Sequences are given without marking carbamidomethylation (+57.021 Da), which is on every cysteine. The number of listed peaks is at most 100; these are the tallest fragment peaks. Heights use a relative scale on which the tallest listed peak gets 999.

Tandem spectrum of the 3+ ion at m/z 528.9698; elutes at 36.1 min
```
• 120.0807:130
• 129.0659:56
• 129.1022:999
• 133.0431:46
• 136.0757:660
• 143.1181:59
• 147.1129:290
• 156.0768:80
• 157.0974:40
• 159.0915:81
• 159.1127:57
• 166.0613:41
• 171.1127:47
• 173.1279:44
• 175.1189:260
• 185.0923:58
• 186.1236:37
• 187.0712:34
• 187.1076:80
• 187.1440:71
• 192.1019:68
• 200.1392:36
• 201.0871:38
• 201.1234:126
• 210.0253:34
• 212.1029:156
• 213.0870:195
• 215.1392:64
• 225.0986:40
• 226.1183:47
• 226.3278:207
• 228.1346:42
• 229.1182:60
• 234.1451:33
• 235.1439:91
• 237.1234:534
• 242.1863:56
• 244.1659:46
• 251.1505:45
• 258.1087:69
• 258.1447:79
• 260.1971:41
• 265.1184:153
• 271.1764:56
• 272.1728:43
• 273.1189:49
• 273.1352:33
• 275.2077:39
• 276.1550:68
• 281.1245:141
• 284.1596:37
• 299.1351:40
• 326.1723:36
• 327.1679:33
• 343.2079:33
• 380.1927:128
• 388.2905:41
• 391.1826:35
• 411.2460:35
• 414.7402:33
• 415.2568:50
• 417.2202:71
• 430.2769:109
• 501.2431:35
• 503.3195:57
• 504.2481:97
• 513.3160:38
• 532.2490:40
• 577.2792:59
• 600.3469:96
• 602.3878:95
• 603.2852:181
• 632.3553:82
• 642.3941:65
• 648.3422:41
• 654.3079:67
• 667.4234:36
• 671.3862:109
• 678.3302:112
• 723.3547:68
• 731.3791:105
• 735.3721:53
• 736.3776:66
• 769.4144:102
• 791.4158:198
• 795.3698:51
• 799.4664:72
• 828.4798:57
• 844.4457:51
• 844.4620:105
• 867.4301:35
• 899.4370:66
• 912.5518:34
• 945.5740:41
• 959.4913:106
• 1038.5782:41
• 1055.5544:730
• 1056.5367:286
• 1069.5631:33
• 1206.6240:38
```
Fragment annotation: 147.1129 [y(1) +K], 275.2077 [y(2) +K], 388.2905 [y(3) +L], 503.3195 [y(4) +D], 602.3878 [y(5) +V], 129.1022 [y(1)-H2O], 654.3079 [b(6)-NH3], 327.1679 [b(6)-H2O^2]
What it could be:
1) QLEKGDVNVVDLKK (90%)
PTMs: none | Elemental formula: C69H121N19O23 | Monoisotopic mass: 1583.8883 Da | Precursor error: -0.4 ppm | Bonds covered: 5 of 13 | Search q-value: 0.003 | Residues the ladder does not order: Q1-V9

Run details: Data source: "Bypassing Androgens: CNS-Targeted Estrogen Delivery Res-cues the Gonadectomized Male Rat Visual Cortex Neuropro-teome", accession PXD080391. The sample under study is from Rattus norvegicus. Sample conditions: strain: Brown Norway; material: visual cortex. Proteins were subjected to digestion with trypsin. Instrument used: Orbitrap Exploris 480.